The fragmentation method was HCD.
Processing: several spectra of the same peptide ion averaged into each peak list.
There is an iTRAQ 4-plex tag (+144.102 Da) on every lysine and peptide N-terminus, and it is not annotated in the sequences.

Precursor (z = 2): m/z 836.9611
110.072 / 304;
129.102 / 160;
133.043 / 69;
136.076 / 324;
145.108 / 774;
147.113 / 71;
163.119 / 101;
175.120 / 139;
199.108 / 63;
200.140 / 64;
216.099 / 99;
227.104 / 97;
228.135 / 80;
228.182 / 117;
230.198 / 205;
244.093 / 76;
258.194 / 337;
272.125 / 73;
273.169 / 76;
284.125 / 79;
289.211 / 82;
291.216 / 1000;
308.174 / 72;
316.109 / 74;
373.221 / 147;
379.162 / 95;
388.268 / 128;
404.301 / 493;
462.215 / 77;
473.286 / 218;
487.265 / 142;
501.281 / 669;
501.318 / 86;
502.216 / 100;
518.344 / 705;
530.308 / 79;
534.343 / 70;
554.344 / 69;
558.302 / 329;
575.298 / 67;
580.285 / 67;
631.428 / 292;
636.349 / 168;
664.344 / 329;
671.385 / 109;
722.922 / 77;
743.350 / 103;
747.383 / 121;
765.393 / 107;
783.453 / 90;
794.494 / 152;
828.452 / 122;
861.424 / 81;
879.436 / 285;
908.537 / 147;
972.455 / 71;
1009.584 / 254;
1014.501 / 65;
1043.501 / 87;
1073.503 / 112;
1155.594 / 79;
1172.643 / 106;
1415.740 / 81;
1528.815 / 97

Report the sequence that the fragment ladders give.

The precursor at m/z 836.9611, charge 2+, has a neutral mass of 1671.908 Da.

The y series is read from the C-terminus and starts from water plus a proton (19.018):
y1 291.216: +272.198 = K(+144.10)
y2 404.301: +113.085 = L/I
y3 518.344: +114.043 = N
y4 631.428: +113.084 = L/I
y5 794.494: +163.066 = Y
y6 908.537: +114.043 = N
y7 1009.584: +101.047 = T
y8 1172.643: +163.059 = Y
y10 1415.740: +243.097 = a gap that may be D + Q, or E + N, or G + W (this step gives no order)
What is left from the last y ion to MH+: 257.17 = L/I with the terminal +144.10

Start at 1.007 (a proton) and follow the b series from the N-terminus:
b1 258.194: +257.187 = L/I with the terminal +144.10
b3 501.281: +243.087 = a gap that may be D + Q, or E + N, or G + W (this step gives no order)
b4 664.344: +163.063 = Y
b5 765.393: +101.049 = T
b6 879.436: +114.043 = N
b8 1155.594: +276.158 = a gap that may be L/I + Y (this step gives no order)
What remains between the final b ion and the whole peptide (MH+, less water)? 499.31 = an unresolved gap

So far the sequence reads L[243.087 Da]YTNYLNLK, with masses in place of the unread parts. Any L could be I.

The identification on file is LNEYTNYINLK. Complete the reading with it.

Gap 243.087 -> NE (243.086)
The peptide's calculated mass is 1671.908 Da.

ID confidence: 99%
Explained peaks: 136.076 is imm Y | 145.108 is tag ion | 200.140 is internal IN-CO | 216.099 is internal TN | 228.135 is internal IN | 230.198 is a(1) | 244.093 is internal NE | 258.194 is b(1) | 291.216 is y(1) | 379.162 is internal YTN | 404.301 is y(2) | 473.286 is a(3) | 501.281 is b(3) | 501.318 is y(3)-NH3 | 518.344 is y(3) | 631.428 is y(4) | 636.349 is a(4) | 664.344 is b(4) | 747.383 is b(5)-H2O | 765.393 is b(5) | 794.494 is y(5) | 828.452 is precursor-NH3++ | 861.424 is b(6)-H2O | 879.436 is b(6) | 908.537 is y(6) | 1009.584 is y(7) | 1155.594 is b(8) | 1172.643 is y(8) | 1415.740 is y(10)